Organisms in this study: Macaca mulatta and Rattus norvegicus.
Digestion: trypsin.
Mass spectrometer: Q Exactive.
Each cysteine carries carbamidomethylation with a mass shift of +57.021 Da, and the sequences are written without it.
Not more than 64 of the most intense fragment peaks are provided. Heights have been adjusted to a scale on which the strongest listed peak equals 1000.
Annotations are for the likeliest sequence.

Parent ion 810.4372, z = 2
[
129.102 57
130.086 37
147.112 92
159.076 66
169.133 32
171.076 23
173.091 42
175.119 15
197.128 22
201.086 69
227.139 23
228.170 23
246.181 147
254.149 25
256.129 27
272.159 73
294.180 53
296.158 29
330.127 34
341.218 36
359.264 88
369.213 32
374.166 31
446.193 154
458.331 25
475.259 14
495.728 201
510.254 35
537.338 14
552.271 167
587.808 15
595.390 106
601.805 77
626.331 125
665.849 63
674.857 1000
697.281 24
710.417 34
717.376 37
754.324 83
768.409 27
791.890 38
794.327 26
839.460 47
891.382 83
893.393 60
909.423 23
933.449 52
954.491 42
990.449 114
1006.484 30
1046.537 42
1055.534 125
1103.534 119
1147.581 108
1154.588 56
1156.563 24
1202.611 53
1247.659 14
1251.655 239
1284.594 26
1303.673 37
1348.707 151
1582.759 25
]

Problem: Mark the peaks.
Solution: y1 +K = 147.112 | y2 +V = 246.181 | y3 +I = 359.264 | y4 +V = 458.331 | y5 +H = 595.390 | y6 +N[+0.9840] = 710.417 | y7 +E = 839.460 | y8 +D = 954.491 | y9 +T = 1055.534 | y11 +PV = 1251.655 | y11^2 = 626.331 | y12 +P = 1348.707 | y12^2 = 674.857 | b2 +TG = 159.076 | b3 +L = 272.159 | b4 +P = 369.213 | y1-H2O = 129.102 | y1-NH3 = 130.086 | y2-H2O = 228.170 | y12-H2O^2 = 665.849 | b3-H2O = 254.149 | a4 = 341.218 | internal-PV-CO = 169.133 | internal-PV = 197.128 | internal-PPV = 294.180 | internal-PPVTD = 510.254

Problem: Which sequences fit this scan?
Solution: TGLPPVTDEN[+0.9840]HVIVK
ID confidence: 99%
Other contenders: -

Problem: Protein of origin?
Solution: Microtubule-associated protein (MAP2, F6Y384, Macaca mulatta), residues 845 to 859; it is shared, with other genes numbering 1.

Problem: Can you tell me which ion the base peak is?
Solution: The peak at m/z 674.857 belongs to y12^2, i.e. the last 12 residues (PPVTDENHVIVK), charge 2+.

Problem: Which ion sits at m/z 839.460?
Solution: The peak at m/z 839.460 is the ion y7, which here means the last 7 residues (ENHVIVK), charge 1+.